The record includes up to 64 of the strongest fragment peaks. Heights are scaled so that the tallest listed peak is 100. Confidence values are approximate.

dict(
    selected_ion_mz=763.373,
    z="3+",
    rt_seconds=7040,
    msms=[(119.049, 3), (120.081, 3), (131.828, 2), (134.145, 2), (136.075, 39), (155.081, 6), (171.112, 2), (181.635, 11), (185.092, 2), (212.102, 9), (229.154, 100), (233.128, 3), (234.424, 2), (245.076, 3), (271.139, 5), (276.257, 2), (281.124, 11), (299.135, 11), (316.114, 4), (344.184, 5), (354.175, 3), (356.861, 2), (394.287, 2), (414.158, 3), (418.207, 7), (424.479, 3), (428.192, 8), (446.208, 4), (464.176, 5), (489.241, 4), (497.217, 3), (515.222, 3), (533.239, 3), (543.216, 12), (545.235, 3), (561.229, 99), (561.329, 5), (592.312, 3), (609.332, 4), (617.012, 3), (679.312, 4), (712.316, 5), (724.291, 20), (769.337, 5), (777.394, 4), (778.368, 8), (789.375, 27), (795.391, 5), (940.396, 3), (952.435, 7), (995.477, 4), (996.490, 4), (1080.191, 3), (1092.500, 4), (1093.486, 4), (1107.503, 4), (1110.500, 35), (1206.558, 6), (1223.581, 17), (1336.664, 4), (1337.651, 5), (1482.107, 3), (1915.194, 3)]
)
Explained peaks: y2 +PL (229.154) | y3 +D (344.184) | y8 (789.375) | y9 +Y (952.435) | b2 +VA (171.112) | b7 (609.332) | b9 +GE (795.391) | b11 +AE (995.477) | b12 +D (1110.500) | b13 +L (1223.581) | b14 +L (1336.664) | b7-17 (592.312) | b9-18 (777.394) | b9-17 (778.368) | b12-18 (1092.500) | b12-17 (1093.486) | b13-17 (1206.558) | int(GP) (155.081) | int(PGG) (212.102) | int(ED) (245.076) | int(PGGS) (299.135) | int(AED) (316.114) | int(PGGSFD) (561.229) | immonium F (120.081) | immonium Y (136.075)
Possible identities:
* VAGNGPLGEAEDLLYPGGSFDPL, probability 0.90
Modifications: none
Monoisotopic mass: 2287.1008 Da
Bonds covered: 10 of 22
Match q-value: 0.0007
Peptide ends: one end was not made by the enzyme
Residues the ladder does not order: V1-A2, G3-L7, G8-E9, A10-E11, P16-F20, P22-L23

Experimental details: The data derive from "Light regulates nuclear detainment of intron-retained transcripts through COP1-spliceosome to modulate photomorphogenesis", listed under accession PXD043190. Taxon: Arabidopsis thaliana. Experimental condition: genotype: DCS2 overexpression (YFP tag); treatment: immunoprecipitation bait DCS2 (YFP tag). Enzymatic digestion was performed using trypsin. Fragmentation by HCD; spectra measured on Orbitrap Fusion.